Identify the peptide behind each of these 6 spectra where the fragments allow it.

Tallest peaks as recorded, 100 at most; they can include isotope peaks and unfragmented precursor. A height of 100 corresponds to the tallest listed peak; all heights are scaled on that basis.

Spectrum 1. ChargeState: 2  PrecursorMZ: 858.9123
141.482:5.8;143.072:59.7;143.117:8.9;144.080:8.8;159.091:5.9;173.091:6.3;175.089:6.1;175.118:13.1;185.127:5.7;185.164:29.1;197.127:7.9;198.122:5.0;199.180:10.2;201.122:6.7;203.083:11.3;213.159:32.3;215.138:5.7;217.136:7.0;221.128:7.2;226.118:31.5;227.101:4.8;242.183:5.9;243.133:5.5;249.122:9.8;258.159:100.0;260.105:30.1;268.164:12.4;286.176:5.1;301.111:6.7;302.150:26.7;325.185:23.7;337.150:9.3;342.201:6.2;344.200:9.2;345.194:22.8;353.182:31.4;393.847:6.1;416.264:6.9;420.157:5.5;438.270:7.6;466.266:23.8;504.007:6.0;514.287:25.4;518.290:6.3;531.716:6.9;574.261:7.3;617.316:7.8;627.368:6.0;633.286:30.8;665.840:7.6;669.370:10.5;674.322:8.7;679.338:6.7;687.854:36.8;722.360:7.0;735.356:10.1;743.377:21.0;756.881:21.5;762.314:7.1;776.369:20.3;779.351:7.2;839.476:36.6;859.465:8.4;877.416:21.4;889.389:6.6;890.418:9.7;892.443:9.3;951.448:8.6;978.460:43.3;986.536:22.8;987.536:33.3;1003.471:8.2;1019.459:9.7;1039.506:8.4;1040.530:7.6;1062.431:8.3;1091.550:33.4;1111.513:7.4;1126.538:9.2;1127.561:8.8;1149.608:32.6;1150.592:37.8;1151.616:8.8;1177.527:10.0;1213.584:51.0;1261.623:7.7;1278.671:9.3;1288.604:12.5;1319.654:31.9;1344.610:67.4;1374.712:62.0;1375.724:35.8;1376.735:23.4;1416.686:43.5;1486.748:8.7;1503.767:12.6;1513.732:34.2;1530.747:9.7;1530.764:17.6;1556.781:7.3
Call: no confident match

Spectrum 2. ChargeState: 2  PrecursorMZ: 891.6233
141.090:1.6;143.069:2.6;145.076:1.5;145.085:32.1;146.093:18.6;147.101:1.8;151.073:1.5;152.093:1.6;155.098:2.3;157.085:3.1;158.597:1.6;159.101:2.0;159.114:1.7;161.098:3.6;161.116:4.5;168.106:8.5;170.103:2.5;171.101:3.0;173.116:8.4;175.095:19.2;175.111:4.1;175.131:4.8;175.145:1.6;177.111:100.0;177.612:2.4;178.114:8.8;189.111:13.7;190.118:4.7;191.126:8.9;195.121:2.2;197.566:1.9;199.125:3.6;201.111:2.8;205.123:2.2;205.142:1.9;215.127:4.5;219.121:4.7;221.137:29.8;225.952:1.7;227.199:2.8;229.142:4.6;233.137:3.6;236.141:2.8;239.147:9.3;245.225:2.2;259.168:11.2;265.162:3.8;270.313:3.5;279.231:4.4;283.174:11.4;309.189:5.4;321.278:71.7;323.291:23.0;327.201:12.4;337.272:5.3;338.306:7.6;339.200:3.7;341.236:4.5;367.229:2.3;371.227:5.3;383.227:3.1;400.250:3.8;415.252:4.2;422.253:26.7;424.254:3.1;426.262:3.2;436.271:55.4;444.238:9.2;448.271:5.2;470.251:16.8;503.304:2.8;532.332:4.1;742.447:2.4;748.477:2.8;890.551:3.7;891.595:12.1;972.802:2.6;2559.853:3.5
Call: unidentified

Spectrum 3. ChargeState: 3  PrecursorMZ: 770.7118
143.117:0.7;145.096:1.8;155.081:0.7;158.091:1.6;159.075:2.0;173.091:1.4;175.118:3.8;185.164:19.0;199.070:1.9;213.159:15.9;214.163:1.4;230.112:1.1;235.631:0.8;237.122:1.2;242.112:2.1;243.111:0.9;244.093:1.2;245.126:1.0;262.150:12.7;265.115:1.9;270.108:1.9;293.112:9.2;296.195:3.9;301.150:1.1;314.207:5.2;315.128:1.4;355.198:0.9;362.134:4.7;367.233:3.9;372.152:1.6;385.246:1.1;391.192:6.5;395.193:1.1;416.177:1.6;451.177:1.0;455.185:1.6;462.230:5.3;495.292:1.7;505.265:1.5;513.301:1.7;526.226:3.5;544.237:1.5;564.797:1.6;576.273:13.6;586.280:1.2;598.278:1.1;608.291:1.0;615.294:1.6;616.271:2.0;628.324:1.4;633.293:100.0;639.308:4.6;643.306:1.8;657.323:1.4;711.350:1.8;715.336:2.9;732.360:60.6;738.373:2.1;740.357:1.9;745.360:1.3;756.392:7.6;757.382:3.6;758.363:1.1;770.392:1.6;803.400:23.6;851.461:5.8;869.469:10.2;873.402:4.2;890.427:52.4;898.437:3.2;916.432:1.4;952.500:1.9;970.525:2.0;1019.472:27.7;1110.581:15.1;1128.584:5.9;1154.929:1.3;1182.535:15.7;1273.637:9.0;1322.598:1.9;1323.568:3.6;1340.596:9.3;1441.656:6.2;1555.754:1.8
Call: no peptide assigned

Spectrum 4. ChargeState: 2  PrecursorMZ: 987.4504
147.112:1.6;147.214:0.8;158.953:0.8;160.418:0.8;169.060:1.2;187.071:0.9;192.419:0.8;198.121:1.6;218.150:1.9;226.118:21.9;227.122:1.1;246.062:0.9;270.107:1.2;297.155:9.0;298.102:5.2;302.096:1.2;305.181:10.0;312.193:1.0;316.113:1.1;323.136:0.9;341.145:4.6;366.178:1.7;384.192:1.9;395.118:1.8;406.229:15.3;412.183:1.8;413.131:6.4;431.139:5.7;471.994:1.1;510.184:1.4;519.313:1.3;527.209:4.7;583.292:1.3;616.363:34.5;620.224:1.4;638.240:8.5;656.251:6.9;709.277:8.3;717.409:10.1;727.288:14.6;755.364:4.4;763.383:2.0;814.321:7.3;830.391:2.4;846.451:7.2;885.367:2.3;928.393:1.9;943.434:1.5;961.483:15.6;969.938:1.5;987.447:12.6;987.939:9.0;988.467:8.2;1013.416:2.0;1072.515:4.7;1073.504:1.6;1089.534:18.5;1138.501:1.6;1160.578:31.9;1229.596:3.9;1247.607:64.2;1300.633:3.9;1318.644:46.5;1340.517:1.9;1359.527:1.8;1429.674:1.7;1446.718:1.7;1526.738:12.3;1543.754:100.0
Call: none found

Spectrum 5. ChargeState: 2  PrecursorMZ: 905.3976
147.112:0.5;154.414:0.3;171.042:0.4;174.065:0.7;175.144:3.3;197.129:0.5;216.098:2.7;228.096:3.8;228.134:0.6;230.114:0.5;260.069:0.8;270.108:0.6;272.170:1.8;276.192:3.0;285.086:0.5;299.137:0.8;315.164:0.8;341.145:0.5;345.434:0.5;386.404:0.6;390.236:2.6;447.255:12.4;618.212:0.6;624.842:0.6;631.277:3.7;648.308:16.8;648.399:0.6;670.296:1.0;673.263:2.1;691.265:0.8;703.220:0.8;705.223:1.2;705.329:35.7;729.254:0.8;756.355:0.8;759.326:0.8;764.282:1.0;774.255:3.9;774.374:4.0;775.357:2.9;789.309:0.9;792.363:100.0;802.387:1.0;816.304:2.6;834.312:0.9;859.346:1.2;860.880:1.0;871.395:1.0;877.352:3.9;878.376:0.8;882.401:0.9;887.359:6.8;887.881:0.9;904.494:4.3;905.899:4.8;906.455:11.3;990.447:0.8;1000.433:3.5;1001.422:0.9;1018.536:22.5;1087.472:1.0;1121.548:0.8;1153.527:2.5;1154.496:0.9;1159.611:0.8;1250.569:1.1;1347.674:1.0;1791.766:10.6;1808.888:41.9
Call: no reliable match

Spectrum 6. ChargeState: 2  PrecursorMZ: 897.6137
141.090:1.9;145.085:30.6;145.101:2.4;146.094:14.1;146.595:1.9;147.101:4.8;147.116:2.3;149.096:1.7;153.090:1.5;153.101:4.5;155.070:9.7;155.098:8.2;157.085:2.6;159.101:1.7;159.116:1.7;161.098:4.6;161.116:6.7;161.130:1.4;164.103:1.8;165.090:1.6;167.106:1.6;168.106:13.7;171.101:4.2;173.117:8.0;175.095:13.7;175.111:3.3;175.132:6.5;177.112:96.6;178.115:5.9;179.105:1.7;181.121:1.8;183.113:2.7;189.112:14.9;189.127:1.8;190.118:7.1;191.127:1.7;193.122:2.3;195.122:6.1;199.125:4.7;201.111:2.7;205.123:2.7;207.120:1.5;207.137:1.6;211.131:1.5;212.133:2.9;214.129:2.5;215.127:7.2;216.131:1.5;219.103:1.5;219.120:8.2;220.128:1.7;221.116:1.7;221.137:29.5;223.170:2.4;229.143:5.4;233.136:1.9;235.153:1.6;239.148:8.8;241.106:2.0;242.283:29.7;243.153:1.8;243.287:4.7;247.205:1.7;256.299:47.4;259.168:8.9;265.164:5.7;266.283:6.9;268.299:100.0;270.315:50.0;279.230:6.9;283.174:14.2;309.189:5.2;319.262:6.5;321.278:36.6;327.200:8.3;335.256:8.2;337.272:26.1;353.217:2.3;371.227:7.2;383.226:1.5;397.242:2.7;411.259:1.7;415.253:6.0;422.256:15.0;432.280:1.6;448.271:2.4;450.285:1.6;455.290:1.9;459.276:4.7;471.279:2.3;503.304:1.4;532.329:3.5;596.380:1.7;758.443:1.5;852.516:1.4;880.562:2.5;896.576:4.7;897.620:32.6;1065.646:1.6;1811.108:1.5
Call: no peptide assigned

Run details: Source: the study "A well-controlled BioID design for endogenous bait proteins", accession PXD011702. The sample derives from Homo sapiens. Enzyme: trypsin. Analysis was carried out on Q Exactive. Processing: isotope clusters collapsed and converted to charge 1; other peaks left as measured.